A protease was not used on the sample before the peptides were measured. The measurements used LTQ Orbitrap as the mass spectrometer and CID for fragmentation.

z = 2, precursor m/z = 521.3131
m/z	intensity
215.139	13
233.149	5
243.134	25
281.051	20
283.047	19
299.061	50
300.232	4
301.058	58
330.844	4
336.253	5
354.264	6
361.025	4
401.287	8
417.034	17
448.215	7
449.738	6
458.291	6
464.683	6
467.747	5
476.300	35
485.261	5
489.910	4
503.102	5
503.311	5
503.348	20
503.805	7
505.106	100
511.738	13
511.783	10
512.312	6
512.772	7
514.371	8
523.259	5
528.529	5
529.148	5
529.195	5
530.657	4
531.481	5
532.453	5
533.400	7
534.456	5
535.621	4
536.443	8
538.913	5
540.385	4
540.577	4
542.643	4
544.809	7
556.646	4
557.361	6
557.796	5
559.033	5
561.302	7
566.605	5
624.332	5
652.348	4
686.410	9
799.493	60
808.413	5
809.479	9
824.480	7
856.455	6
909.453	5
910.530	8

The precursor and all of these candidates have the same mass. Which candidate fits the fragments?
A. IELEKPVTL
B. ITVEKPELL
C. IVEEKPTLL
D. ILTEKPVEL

Choice A (IELEKPVTL). Matching the b and y ions to the spectrum gives 8 for A, 2 for B, 1 for C and 1 for D.

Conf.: 99%
Identified fragments:
233.149  y2
557.361  y5
686.410  y6
799.493  y7
243.134  b2
485.261  b4
809.479  b7
910.530  b8
215.139  a2
512.312  precursor-H2O^2